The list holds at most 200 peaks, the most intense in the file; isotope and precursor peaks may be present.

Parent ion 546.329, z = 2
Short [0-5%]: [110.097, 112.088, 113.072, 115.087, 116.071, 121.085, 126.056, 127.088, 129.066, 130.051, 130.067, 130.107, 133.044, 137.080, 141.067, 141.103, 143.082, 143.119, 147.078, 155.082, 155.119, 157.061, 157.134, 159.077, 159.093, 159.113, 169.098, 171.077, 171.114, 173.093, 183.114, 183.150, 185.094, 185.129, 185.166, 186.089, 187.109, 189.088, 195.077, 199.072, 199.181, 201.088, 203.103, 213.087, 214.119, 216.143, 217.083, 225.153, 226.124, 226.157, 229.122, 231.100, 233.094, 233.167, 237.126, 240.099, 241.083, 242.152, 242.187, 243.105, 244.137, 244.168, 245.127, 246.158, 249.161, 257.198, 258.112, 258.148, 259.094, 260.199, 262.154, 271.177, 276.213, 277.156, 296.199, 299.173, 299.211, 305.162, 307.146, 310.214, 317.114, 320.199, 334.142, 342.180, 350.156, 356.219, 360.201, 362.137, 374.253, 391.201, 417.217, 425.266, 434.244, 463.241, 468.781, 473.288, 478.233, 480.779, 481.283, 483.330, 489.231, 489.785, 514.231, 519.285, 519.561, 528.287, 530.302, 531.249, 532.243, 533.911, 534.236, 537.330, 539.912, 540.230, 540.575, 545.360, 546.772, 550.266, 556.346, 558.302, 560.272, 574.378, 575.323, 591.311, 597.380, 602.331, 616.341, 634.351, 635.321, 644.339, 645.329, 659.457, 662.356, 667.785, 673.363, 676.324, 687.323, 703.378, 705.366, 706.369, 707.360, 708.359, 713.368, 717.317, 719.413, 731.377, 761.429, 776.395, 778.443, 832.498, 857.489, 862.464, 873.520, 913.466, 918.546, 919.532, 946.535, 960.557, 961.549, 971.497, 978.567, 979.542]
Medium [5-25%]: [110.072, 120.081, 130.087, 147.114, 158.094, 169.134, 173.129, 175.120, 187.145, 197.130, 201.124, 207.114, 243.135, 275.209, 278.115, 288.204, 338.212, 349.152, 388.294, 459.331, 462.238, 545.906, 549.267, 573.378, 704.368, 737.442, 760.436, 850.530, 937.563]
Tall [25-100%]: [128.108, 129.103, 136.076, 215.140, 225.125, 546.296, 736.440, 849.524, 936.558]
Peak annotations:
mz,ion
147.114,y1 +K
275.209,y2 +K
388.294,y3 +L
459.331,y4 +A
573.378,y5 +N
736.440,y6 +Y
849.524,y7 +I
425.266,y7²⁺
936.558,y8 +S
468.781,y8²⁺
243.135,b2 +[+42.0106]-LS
356.219,b3 +I
519.285,b4 +Y
704.368,b6 +NA
129.103,y1-H2O
130.087,y1-NH3
257.198,y2-H2O
556.346,y5-NH3
719.413,y6-NH3
832.498,y7-NH3
918.546,y8-H2O
919.532,y8-NH3
225.125,b2-H2O
338.212,b3-H2O
128.108,a1
215.140,a2
537.330,prec-H2O²⁺
157.134,internal AL-CO
158.094,internal NA-CO
173.129,internal SI-CO
183.114,internal SI-H2O
185.129,internal AL
186.089,internal NA
201.124,internal SI
242.187,internal LK
249.161,internal IY-CO
277.156,internal IY
278.115,internal YN
299.173,internal NAL
349.152,internal YNA
391.201,internal IYN
462.238,internal IYNA
478.233,internal SIYN
136.076,immonium Y
137.080,immonium Y isotope
216.143,a2 isotope
244.137,b2 isotope
276.213,y2 isotope
350.156,internal YNA isotope
463.241,internal IYNA isotope
574.378,y5 isotope
705.366,b6 isotope
737.442,y6 isotope
850.530,y7 isotope
937.563,y8 isotope
Peptide: [+42.0106]-LSIYNALKK
Estimated confidence: 75%
Observed mass: 1090.643 Da

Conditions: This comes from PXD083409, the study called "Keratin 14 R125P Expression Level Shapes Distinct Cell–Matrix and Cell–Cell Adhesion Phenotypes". Derived from Homo sapiens. Recorded for this sample: material: integrin adhesion complexes from keratinocytes; time: 72 h culture; extract: DTBP-crosslinked integrin adhesion complex isolation, in-gel trypsin digestion. The proteins were cleaved with trypsin. Spectrometer: Q Exactive HF.